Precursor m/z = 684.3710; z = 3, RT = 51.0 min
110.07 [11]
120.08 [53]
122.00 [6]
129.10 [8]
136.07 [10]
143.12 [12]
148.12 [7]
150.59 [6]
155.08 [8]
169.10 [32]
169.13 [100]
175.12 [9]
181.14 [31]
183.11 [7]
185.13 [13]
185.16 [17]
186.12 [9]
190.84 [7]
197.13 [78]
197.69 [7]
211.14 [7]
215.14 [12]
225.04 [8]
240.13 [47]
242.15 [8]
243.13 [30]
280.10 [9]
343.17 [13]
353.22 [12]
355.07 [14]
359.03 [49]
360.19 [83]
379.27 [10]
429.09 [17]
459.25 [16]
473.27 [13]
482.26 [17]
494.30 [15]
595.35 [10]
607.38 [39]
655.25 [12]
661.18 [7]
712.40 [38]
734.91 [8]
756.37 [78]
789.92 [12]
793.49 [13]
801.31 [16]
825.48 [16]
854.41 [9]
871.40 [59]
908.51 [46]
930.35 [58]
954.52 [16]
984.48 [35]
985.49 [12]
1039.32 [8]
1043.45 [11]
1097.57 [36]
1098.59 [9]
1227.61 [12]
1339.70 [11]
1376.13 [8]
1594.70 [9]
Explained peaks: y1 175.12; y3 459.25; y5++ 343.17; y6 756.37; y7 871.40; y8 984.48; y9 1097.57; y11 1339.70; y14++ 789.92; b2 197.13; b3 360.19; b4 473.27; b7 712.40; b8 825.48; b9 954.52; a2 169.13; int PA 169.10; int AL 185.13; int LP 211.14; int LE-CO 215.14; int PAA 240.13; int LE 243.13; int LPAA 353.22; int PAALE 482.26; imm(H) 110.07; imm(F) 120.08; imm(Y) 136.07
Call: PVYLPAALELLDAPEHFR 99%
Modifications: none; Chemical formula: C97H147N23O26; Monoisotopic mass: 2050.0888 Da; Explained intensity: 61%; Bonds covered: 12 of 17; Organism: Homo sapiens; Precursor neutral mass: 2050.091 Da; Stretches of unproven order: P1-V2, P5-A7, P14-E15, H16-F17

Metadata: This one is from Homo sapiens. Frag. method: HCD.